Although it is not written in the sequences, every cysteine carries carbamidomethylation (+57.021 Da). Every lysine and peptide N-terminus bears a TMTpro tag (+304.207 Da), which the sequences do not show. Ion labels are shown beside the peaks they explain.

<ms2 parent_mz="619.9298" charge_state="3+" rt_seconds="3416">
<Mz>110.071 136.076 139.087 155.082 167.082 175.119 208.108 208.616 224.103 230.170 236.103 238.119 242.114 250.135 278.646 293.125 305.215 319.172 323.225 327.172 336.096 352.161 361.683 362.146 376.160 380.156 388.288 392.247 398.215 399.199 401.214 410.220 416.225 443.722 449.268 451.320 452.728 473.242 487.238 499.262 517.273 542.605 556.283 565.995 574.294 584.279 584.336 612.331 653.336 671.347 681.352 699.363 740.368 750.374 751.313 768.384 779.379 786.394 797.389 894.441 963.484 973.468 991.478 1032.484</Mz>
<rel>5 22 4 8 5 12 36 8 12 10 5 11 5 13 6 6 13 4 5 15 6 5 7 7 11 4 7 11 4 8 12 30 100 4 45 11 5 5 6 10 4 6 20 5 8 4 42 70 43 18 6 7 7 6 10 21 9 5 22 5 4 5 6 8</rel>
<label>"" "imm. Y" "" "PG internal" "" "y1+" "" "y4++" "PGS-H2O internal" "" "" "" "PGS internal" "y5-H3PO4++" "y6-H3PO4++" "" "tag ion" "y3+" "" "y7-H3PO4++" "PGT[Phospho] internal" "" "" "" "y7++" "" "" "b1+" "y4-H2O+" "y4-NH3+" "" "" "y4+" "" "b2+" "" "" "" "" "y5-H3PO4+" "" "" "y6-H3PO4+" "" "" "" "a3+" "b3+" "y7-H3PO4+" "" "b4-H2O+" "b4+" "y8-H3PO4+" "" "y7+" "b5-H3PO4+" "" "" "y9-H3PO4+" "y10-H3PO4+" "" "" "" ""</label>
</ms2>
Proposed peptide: SGYSS[Phospho]PGSPGT[Phospho]PGSR, high, 95%
PTMs: phosphorylation on S5 and phosphorylation on T11
Molecular formula: C65[13C]7H115N19[15N]2O32P2
Theoretical neutral mass: 1856.7668 Da
Precursor error: +0.4 ppm
Observed mass: 1856.768 Da
Order taken from the database: S5-S8, P9-T11, G13-S14

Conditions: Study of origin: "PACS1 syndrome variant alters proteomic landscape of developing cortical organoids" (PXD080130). The origin of the sample is Homo sapiens. Sample details: material: cortical organoids. Digestion enzyme: trypsin. Which instrument and fragmentation? Orbitrap Fusion Lumos and HCD.